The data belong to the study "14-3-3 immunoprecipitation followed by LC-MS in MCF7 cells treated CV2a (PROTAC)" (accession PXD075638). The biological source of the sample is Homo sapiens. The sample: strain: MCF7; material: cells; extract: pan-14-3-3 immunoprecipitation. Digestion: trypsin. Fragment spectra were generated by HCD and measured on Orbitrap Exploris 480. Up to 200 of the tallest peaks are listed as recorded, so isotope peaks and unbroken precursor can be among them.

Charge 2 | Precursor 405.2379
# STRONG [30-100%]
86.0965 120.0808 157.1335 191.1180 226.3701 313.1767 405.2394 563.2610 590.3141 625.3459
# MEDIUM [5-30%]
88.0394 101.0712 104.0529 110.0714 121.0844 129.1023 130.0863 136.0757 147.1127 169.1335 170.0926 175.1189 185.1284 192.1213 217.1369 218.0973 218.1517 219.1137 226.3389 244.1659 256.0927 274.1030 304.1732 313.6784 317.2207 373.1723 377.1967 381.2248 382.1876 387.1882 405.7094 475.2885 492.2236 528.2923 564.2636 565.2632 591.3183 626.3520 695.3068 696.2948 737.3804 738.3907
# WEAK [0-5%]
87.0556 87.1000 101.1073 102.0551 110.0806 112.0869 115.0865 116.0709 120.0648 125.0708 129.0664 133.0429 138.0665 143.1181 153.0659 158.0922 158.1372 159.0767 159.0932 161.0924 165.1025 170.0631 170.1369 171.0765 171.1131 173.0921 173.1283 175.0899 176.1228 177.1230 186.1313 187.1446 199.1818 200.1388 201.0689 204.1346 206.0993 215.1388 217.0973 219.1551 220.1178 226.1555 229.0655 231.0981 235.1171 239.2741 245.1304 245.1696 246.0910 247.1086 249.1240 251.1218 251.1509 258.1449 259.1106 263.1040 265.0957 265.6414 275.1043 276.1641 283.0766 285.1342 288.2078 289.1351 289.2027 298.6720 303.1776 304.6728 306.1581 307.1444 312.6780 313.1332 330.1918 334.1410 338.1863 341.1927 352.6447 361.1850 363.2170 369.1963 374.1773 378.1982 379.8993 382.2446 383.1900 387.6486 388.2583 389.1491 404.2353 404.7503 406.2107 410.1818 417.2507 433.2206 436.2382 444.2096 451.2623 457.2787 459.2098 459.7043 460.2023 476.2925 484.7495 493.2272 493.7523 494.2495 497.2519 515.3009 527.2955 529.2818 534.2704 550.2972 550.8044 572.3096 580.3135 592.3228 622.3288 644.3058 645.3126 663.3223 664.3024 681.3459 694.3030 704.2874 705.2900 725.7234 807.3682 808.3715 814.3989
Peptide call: ALPFHPK
Estimated confidence: 0.95
Mods: none; Monoisotopic mass: 808.4596 Da; Precursor error: +2.1 ppm; Share of listed intensity explained: 40%; Cleavages seen: 5 of 6; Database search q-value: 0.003; From protein: Semaphorin-3C (SEMA3C, Q99985); Taxon: Homo sapiens; Precursor neutral mass: 808.461 Da; Residues the ladder does not order: A1-L2
Matched peaks: [(86.0965, "imm(L/I)"), (87.1000, "imm(L/I) isotope"), (101.1073, "imm(K)"), (110.0714, "imm(H)"), (120.0808, "imm(F)"), (121.0844, "imm(F) isotope"), (129.1023, "y1-18"), (130.0863, "y1-17"), (147.1127, "y1"), (157.1335, "a2"), (158.1372, "a2 isotope"), (185.1284, "b2"), (186.1313, "b2 isotope"), (226.1555, "y2-18"), (244.1659, "y2"), (245.1696, "y2 isotope"), (313.1767, "y5^2+"), (313.6784, "y5^2+ isotope"), (363.2170, "y3-18"), (381.2248, "y3"), (382.1876, "int(PFH)"), (383.1900, "int(PFH) isotope"), (405.2394, "prec^2+"), (528.2923, "y4"), (625.3459, "y5"), (626.3520, "y5 isotope")]
Probably mixed in: AFDSAVAK/2 at m/z 404.71, with y2 218.1517, b2 219.1137, y3 317.2207, b3 334.1410, y4 388.2583, y5 475.2885, y6 590.3141, y7 737.3804